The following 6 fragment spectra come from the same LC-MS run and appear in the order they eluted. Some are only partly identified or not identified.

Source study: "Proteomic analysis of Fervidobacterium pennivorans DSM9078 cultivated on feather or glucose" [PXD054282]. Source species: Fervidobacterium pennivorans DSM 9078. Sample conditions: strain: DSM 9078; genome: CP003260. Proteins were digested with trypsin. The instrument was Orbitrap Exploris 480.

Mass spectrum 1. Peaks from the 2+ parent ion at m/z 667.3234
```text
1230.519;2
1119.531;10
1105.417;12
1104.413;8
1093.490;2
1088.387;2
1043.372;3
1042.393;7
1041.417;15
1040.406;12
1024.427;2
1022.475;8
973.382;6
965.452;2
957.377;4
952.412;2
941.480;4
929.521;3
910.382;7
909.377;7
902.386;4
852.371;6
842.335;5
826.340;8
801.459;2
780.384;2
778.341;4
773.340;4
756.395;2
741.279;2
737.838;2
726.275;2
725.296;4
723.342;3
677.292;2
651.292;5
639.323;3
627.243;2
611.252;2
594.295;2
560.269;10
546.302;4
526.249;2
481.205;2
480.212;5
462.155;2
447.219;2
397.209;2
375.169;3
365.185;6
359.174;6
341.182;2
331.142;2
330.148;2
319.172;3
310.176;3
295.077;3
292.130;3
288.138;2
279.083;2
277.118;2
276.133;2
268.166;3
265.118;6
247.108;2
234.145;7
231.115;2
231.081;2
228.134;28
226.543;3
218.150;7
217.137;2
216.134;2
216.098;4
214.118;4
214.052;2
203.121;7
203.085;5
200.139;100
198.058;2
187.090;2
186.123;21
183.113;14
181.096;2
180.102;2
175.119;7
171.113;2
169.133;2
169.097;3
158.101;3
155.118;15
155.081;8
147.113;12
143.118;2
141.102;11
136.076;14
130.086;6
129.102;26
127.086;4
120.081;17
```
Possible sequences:
1. NVPGIEEFNDAK as its M+1 isotope, good, 95%
Assigned peaks: 147.113 y(1); 218.150 y(2); 447.219 y(4); 852.371 y(7); 965.452 y(8); 1022.475 y(9); 1119.531 y(10); 560.269 y(10)++; 214.118 b(2); 129.102 y(1)-H2O; 130.086 y(1)-NH3; 200.139 y(2)-H2O; 186.123 a(2); 120.081 F immonium

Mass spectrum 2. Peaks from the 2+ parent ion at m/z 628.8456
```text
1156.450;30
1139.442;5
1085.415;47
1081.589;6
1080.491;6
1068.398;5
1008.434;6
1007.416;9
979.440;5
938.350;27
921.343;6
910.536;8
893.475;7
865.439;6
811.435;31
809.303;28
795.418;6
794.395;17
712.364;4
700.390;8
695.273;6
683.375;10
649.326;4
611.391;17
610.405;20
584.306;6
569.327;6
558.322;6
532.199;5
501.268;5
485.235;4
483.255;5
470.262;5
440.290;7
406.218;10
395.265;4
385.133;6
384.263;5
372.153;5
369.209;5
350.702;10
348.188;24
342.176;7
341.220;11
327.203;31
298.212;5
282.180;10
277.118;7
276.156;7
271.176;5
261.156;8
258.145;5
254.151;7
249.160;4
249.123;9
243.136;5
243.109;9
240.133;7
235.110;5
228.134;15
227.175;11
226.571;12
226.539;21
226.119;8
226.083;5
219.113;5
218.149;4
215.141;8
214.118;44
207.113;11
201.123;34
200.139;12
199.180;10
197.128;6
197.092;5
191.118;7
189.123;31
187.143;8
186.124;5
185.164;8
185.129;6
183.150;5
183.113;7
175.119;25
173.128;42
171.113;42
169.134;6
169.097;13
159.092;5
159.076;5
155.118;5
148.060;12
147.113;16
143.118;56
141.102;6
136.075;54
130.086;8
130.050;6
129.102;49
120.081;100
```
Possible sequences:
1. VNLLENQVASLG, firm, 99%
Assigned peaks: 189.123 y(2); 276.156 y(3); 214.118 b(2); 327.203 b(3); 440.290 b(4); 569.327 b(5); 683.375 b(6); 811.435 b(7); 171.113 y(2)-H2O; 258.145 y(3)-H2O; 197.092 b(2)-NH3; 794.395 b(7)-NH3; 893.475 b(8)-NH3; 186.124 a(2)

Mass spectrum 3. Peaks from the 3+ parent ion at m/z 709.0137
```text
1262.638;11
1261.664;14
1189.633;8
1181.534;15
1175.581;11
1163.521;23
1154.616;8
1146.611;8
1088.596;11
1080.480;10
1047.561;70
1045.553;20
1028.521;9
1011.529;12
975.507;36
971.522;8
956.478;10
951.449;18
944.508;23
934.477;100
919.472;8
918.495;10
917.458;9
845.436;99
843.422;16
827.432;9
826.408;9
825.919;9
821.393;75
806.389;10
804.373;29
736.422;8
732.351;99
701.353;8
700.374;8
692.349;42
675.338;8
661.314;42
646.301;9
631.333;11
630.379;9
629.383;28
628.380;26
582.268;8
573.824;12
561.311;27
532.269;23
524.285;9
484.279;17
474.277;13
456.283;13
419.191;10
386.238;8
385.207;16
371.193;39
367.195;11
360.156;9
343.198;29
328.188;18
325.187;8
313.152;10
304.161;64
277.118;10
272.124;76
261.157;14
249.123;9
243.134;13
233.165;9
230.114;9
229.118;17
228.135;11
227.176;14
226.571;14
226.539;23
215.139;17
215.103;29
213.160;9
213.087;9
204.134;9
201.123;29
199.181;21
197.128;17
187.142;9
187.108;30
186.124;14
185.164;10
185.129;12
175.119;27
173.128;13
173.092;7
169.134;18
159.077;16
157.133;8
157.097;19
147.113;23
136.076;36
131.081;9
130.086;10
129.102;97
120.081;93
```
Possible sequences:
1. GTKVSSDEFETVLAELDER, firm, 99%
Assigned peaks: 175.119 y(1); 304.161 y(2); 419.191 y(3); 532.269 y(4); 661.314 y(5); 732.351 y(6); 845.436 y(7); 944.508 y(8); 1045.553 y(9); 159.077 b(2); 386.238 b(4); 675.338 b(7); 804.373 b(8); 951.449 b(9); 1080.480 b(10); 1181.534 b(11); 827.432 y(7)-H2O; 1028.521 y(9)-NH3; 228.135 b(5)-H2O++; 1163.521 b(11)-H2O; 582.268 b(11)-H2O++; 131.081 a(2); 120.081 F immonium

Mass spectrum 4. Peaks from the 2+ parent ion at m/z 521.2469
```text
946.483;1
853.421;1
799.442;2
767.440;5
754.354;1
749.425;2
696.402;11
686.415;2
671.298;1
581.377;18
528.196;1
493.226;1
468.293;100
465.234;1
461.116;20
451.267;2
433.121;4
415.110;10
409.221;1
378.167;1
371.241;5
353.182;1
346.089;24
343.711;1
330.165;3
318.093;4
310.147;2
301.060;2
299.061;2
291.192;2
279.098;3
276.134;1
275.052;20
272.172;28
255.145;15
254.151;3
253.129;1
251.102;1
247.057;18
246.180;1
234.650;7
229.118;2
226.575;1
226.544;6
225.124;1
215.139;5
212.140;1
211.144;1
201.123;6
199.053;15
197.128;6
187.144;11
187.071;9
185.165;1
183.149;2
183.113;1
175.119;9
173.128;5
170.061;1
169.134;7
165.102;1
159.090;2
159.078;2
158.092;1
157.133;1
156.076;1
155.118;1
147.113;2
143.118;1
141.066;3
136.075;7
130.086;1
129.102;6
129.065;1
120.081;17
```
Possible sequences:
1. C[Pyro-carbamidomethyl]MADLPVPR, fair, 75%
2. anything else, speculative, 25%
Assigned peaks: 175.119 y(1); 272.172 y(2); 371.241 y(3); 468.293 y(4); 234.650 y(4)++; 581.377 y(5); 291.192 y(5)++; 696.402 y(6); 767.440 y(7); 275.052 b(2); 346.089 b(3); 461.116 b(4); 158.092 y(1)-NH3; 255.145 y(2)-NH3; 451.267 y(4)-NH3; 749.425 y(7)-H2O; 247.057 a(2); 318.093 a(3); 433.121 a(4); 159.078 AD-CO internal; 169.134 PV-CO internal; 183.149 LP-CO internal; 187.071 AD internal; 197.128 PV internal; 201.123 DL-CO internal; 211.144 LP internal; 229.118 DL internal

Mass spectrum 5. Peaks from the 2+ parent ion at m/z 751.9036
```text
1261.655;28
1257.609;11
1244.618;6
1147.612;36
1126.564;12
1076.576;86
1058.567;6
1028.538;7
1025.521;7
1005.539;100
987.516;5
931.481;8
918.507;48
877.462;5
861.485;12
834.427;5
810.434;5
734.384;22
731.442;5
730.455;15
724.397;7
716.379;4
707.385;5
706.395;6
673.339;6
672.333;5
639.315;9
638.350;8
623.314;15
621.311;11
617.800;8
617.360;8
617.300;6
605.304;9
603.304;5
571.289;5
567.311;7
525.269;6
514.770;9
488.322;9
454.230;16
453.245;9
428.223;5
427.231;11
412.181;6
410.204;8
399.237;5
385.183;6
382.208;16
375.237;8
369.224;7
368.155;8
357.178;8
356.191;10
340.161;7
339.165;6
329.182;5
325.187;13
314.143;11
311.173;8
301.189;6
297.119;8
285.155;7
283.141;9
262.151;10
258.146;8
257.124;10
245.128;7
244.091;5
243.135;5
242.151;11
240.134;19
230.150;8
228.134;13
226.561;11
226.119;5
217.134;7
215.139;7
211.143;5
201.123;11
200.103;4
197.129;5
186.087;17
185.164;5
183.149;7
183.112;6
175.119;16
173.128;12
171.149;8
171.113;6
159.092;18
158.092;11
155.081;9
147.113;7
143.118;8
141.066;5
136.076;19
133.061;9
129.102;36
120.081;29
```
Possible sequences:
1. AGINAASGMLELLSR, firm, 99%
Assigned peaks: 175.119 y(1); 262.151 y(2); 375.237 y(3); 488.322 y(4); 617.360 y(5); 861.485 y(7); 918.507 y(8); 1005.539 y(9); 1076.576 y(10); 1147.612 y(11); 1261.655 y(12); 716.379 y(14)++; 242.151 b(3); 356.191 b(4); 427.231 b(5); 158.092 y(1)-NH3; 987.516 y(9)-H2O; 1058.567 y(10)-H2O; 1244.618 y(12)-NH3; 707.385 y(14)-H2O++; 339.165 b(4)-NH3; 410.204 b(5)-NH3; 399.237 a(5); 143.118 GI-CO internal; 171.113 GI internal; 173.128 LS-CO internal; 183.112 LS-H2O internal; 186.087 NA internal; 201.123 LS internal; 215.139 LE-CO internal; 228.134 IN internal; 243.135 LE internal; 257.124 NAA internal; 285.155 GIN internal

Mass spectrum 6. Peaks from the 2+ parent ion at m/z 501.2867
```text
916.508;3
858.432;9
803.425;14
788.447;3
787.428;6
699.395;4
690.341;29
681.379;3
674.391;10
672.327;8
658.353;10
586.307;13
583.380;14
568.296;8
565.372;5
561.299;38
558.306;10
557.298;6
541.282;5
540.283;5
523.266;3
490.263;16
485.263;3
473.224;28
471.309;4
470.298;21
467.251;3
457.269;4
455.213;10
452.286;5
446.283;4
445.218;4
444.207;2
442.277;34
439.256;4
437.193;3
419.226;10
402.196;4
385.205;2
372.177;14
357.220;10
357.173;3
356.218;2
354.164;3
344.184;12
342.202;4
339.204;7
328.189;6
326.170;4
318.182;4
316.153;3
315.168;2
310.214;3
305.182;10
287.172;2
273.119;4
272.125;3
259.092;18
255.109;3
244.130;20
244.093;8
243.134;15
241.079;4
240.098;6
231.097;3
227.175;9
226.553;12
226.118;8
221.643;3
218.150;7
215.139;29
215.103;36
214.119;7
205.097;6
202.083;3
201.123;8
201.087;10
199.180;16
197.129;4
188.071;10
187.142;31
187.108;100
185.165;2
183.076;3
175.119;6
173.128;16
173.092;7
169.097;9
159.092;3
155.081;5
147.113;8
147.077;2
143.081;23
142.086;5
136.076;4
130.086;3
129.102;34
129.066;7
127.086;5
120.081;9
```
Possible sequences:
1. DVLLDKLW, fair, 80%
2. anything else, speculative, 20%
Assigned peaks: 205.097 y(1); 318.182 y(2); 446.283 y(3); 561.299 y(4); 674.391 y(5); 215.103 b(2); 328.189 b(3); 187.108 a(2); 342.202 LLD internal; 470.298 LLDK internal; 159.092 W immonium